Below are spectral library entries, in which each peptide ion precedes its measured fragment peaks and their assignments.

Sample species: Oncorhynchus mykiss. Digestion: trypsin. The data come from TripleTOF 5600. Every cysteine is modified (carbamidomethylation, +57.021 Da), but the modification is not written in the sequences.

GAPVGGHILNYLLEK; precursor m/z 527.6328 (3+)
peak_mz = 237.137, intensity = 9; peak_mz = 243.128, intensity = 9; peak_mz = 252.107, intensity = 13, annotation = int. GGH; peak_mz = 258.146, intensity = 7, annotation = y2-H2O; peak_mz = 276.153, intensity = 18, annotation = y2;
peak_mz = 278.111, intensity = 6; peak_mz = 332.197, intensity = 7; peak_mz = 337.707, intensity = 7; peak_mz = 350.224, intensity = 7; peak_mz = 365.188, intensity = 9;
peak_mz = 389.241, intensity = 9, annotation = y3; peak_mz = 391.194, intensity = 17; peak_mz = 448.230, intensity = 66, annotation = int. PVGGH; peak_mz = 484.948, intensity = 100, annotation = y13^3+; peak_mz = 504.291, intensity = 9;
peak_mz = 518.294, intensity = 12; peak_mz = 532.743, intensity = 7; peak_mz = 561.308, intensity = 11; peak_mz = 628.846, intensity = 23, annotation = y11^2+; peak_mz = 629.360, intensity = 9;
peak_mz = 665.388, intensity = 13, annotation = y5; peak_mz = 666.351, intensity = 11; peak_mz = 678.378, intensity = 21, annotation = y12^2+; peak_mz = 683.388, intensity = 6; peak_mz = 762.438, intensity = 6, annotation = y14^2+;
peak_mz = 779.430, intensity = 45, annotation = y6; peak_mz = 780.466, intensity = 6; peak_mz = 790.421, intensity = 4; peak_mz = 854.451, intensity = 7; peak_mz = 868.461, intensity = 13;
peak_mz = 892.521, intensity = 55, annotation = y7; peak_mz = 952.500, intensity = 11; peak_mz = 966.440, intensity = 25; peak_mz = 981.539, intensity = 6; peak_mz = 1005.584, intensity = 9, annotation = y8;
peak_mz = 1053.515, intensity = 11; peak_mz = 1064.600, intensity = 6; peak_mz = 1110.590, intensity = 7; peak_mz = 1256.728, intensity = 6; peak_mz = 1452.835, intensity = 32, annotation = y13
Conf.: confident

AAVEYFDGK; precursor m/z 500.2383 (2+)
peak_mz = 201.126, intensity = 8; peak_mz = 204.136, intensity = 11, annotation = y2; peak_mz = 205.098, intensity = 16; peak_mz = 209.140, intensity = 8; peak_mz = 219.150, intensity = 81;
peak_mz = 221.093, intensity = 19; peak_mz = 222.123, intensity = 8; peak_mz = 229.118, intensity = 11; peak_mz = 242.151, intensity = 13, annotation = b3; peak_mz = 247.146, intensity = 22;
peak_mz = 258.148, intensity = 16; peak_mz = 261.159, intensity = 13; peak_mz = 278.112, intensity = 16; peak_mz = 319.167, intensity = 19, annotation = y3; peak_mz = 389.212, intensity = 19;
peak_mz = 397.190, intensity = 13; peak_mz = 416.256, intensity = 13; peak_mz = 429.209, intensity = 11, annotation = y7^2+; peak_mz = 455.244, intensity = 57; peak_mz = 466.224, intensity = 23, annotation = y4;
peak_mz = 536.283, intensity = 11; peak_mz = 545.303, intensity = 30; peak_mz = 603.324, intensity = 11; peak_mz = 616.326, intensity = 13; peak_mz = 624.321, intensity = 11;
peak_mz = 629.286, intensity = 41, annotation = y5; peak_mz = 638.336, intensity = 16; peak_mz = 673.354, intensity = 46; peak_mz = 728.398, intensity = 11; peak_mz = 752.361, intensity = 53;
peak_mz = 753.361, intensity = 100; peak_mz = 758.333, intensity = 58, annotation = y6; peak_mz = 766.375, intensity = 21; peak_mz = 771.407, intensity = 8; peak_mz = 772.439, intensity = 11;
peak_mz = 799.389, intensity = 8; peak_mz = 852.417, intensity = 24; peak_mz = 857.401, intensity = 43, annotation = y7; peak_mz = 871.481, intensity = 8; peak_mz = 963.421, intensity = 13
Conf.: fairly confident

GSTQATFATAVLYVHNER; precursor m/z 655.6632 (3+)
peak_mz = 212.107, intensity = 13; peak_mz = 221.132, intensity = 16; peak_mz = 228.101, intensity = 13, annotation = b3-H2O; peak_mz = 230.114, intensity = 29, annotation = int. TQ; peak_mz = 272.162, intensity = 19, annotation = int. TAV;
peak_mz = 282.122, intensity = 11; peak_mz = 302.143, intensity = 16; peak_mz = 312.136, intensity = 13; peak_mz = 320.159, intensity = 16, annotation = int. ATF; peak_mz = 329.157, intensity = 11;
peak_mz = 374.184, intensity = 11; peak_mz = 408.187, intensity = 11; peak_mz = 409.199, intensity = 11, annotation = y6^2+; peak_mz = 413.178, intensity = 11; peak_mz = 418.200, intensity = 13, annotation = y3;
peak_mz = 456.233, intensity = 14; peak_mz = 470.248, intensity = 11; peak_mz = 555.261, intensity = 48, annotation = y4; peak_mz = 583.327, intensity = 13; peak_mz = 591.336, intensity = 11;
peak_mz = 602.318, intensity = 11; peak_mz = 638.324, intensity = 11; peak_mz = 662.379, intensity = 11; peak_mz = 710.371, intensity = 13, annotation = y12^2+; peak_mz = 760.901, intensity = 13, annotation = y13^2+;
peak_mz = 796.403, intensity = 29, annotation = y14^2+; peak_mz = 817.393, intensity = 100, annotation = y6; peak_mz = 818.410, intensity = 19; peak_mz = 851.937, intensity = 13, annotation = y15-NH3^2+; peak_mz = 900.938, intensity = 11;
peak_mz = 901.406, intensity = 11; peak_mz = 930.477, intensity = 98, annotation = y7; peak_mz = 980.509, intensity = 11; peak_mz = 1029.553, intensity = 43, annotation = y8; peak_mz = 1066.556, intensity = 16;
peak_mz = 1100.570, intensity = 45, annotation = y9; peak_mz = 1201.656, intensity = 42, annotation = y10; peak_mz = 1202.639, intensity = 11; peak_mz = 1272.649, intensity = 27; peak_mz = 1272.653, intensity = 11, annotation = y11
Conf.: confident

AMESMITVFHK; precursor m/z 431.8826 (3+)
peak_mz = 203.085, intensity = 16, annotation = b2; peak_mz = 217.083, intensity = 6, annotation = int. ES; peak_mz = 219.083, intensity = 5; peak_mz = 233.098, intensity = 7; peak_mz = 261.089, intensity = 13, annotation = int. ME;
peak_mz = 266.161, intensity = 13, annotation = y2-H2O; peak_mz = 284.171, intensity = 23, annotation = y2; peak_mz = 285.134, intensity = 11, annotation = int. FH; peak_mz = 312.099, intensity = 7; peak_mz = 330.111, intensity = 20, annotation = int. MES-H2O;
peak_mz = 348.123, intensity = 12, annotation = int. MES; peak_mz = 384.203, intensity = 6, annotation = int. VFH; peak_mz = 401.142, intensity = 5, annotation = b4-H2O; peak_mz = 415.203, intensity = 7; peak_mz = 419.156, intensity = 9, annotation = b4;
peak_mz = 456.196, intensity = 4; peak_mz = 457.263, intensity = 4; peak_mz = 474.199, intensity = 11; peak_mz = 481.759, intensity = 16, annotation = y8^2+; peak_mz = 485.250, intensity = 7, annotation = int. TVFH;
peak_mz = 503.261, intensity = 4; peak_mz = 526.237, intensity = 5; peak_mz = 530.312, intensity = 37, annotation = y4; peak_mz = 532.180, intensity = 6, annotation = b5-H2O; peak_mz = 544.246, intensity = 7;
peak_mz = 546.279, intensity = 76, annotation = y9^2+; peak_mz = 550.203, intensity = 5, annotation = b5; peak_mz = 587.325, intensity = 4; peak_mz = 598.336, intensity = 6; peak_mz = 613.353, intensity = 8, annotation = y5-H2O;
peak_mz = 631.350, intensity = 100, annotation = y5; peak_mz = 726.429, intensity = 4, annotation = y6-H2O; peak_mz = 744.434, intensity = 66, annotation = y6; peak_mz = 862.480, intensity = 4; peak_mz = 875.487, intensity = 20, annotation = y7;
peak_mz = 962.506, intensity = 22, annotation = y8; peak_mz = 1055.532, intensity = 5; peak_mz = 1073.537, intensity = 43, annotation = y9-H2O; peak_mz = 1091.554, intensity = 6, annotation = y9; peak_mz = 1222.588, intensity = 24, annotation = y10
Conf.: confident

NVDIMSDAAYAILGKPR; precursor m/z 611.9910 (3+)
peak_mz = 201.122, intensity = 42; peak_mz = 227.185, intensity = 23; peak_mz = 229.121, intensity = 22; peak_mz = 260.194, intensity = 37; peak_mz = 276.168, intensity = 23;
peak_mz = 281.048, intensity = 44; peak_mz = 290.086, intensity = 34; peak_mz = 329.150, intensity = 28, annotation = b3; peak_mz = 355.065, intensity = 42; peak_mz = 356.073, intensity = 75;
peak_mz = 357.067, intensity = 47; peak_mz = 389.149, intensity = 37; peak_mz = 407.266, intensity = 47; peak_mz = 457.293, intensity = 52, annotation = y4; peak_mz = 490.187, intensity = 23;
peak_mz = 491.216, intensity = 23; peak_mz = 508.232, intensity = 28; peak_mz = 512.262, intensity = 33; peak_mz = 522.303, intensity = 32; peak_mz = 570.370, intensity = 73, annotation = y5;
peak_mz = 604.314, intensity = 23; peak_mz = 617.247, intensity = 56; peak_mz = 635.381, intensity = 33; peak_mz = 683.454, intensity = 42, annotation = y6; peak_mz = 697.368, intensity = 28;
peak_mz = 734.437, intensity = 28; peak_mz = 754.483, intensity = 70, annotation = y7; peak_mz = 917.557, intensity = 100, annotation = y8; peak_mz = 988.607, intensity = 60, annotation = y9; peak_mz = 989.593, intensity = 33;
peak_mz = 997.508, intensity = 23; peak_mz = 1006.486, intensity = 23; peak_mz = 1023.521, intensity = 98; peak_mz = 1023.594, intensity = 28; peak_mz = 1024.544, intensity = 33;
peak_mz = 1059.632, intensity = 28, annotation = y10; peak_mz = 1261.717, intensity = 28; peak_mz = 1262.681, intensity = 33; peak_mz = 1392.686, intensity = 23; peak_mz = 1620.836, intensity = 42, annotation = y15
Conf.: confident